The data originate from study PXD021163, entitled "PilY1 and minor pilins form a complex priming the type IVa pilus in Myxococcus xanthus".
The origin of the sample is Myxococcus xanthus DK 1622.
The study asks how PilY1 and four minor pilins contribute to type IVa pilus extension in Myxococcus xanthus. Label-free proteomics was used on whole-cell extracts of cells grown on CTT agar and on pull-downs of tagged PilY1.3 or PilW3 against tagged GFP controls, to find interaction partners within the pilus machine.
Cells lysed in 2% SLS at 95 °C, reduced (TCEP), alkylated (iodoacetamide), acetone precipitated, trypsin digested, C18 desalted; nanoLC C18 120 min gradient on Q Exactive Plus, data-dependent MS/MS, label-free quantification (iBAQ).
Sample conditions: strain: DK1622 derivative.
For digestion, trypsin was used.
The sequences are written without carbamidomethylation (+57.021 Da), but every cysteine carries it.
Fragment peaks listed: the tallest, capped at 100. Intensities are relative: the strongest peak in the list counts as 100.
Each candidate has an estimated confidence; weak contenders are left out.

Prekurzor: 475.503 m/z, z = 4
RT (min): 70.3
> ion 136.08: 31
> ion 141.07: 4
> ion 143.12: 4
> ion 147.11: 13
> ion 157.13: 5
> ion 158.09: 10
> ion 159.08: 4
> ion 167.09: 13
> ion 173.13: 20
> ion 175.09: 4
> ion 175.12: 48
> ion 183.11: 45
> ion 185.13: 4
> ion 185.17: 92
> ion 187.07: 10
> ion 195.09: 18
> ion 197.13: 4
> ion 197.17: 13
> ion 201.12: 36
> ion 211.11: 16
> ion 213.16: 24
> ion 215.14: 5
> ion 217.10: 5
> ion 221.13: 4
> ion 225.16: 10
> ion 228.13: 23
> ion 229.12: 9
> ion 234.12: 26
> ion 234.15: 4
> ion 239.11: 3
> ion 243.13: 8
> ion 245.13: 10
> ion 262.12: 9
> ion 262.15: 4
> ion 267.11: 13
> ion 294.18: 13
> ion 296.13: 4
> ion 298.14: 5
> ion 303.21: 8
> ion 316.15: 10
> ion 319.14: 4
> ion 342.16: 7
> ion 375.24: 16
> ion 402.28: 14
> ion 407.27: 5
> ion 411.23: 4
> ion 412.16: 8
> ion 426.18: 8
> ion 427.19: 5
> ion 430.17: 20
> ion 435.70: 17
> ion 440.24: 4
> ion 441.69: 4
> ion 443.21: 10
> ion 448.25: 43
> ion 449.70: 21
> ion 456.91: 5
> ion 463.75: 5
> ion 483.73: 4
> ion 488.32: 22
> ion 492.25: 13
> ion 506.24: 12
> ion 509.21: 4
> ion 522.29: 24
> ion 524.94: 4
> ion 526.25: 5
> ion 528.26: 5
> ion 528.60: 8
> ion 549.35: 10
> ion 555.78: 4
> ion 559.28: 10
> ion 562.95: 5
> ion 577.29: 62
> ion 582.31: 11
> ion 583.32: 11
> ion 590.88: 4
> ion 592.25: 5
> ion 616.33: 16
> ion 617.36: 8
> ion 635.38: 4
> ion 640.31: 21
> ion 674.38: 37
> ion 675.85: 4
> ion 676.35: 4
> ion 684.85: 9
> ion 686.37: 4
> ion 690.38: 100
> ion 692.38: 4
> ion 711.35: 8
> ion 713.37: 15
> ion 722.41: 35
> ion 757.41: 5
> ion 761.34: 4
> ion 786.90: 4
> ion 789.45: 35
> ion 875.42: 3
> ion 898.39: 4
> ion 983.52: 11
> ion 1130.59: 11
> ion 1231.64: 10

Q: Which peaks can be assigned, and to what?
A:
y_1-NH3 158.09
y_1 175.12
a_2 185.17
b_2 213.16
y_2-NH3 245.13
y_2 262.15
int GHT 296.13
int NFG 319.14
int FGH 342.16
int FGHT 443.21
y_4 448.25
y_12+++ 456.91
y_8++ 463.75
y_14+++ 524.94
b_10++ 555.78
y_5-H2O 559.28
y_15+++ 562.95
y_5 577.29
y_11++ 616.33
y_12-H2O++ 675.85
y_12-NH3++ 676.35
y_12++ 684.85
y_6 690.38
y_13++ 713.37
y_14++ 786.90
y_7 789.45
y_9 983.52
y_10 1130.59
y_11 1231.64

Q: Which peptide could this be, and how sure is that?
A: {"VLNFGHTFGHVLESVSR": "99%"}
Probably mixed in: EVSLDLFK, 2+, precursor 475.76. Ions: y_1 147.11, b_2 229.12, y_2 294.18, b_3 316.15, y_4 522.29, y_5 635.38, y_6 722.41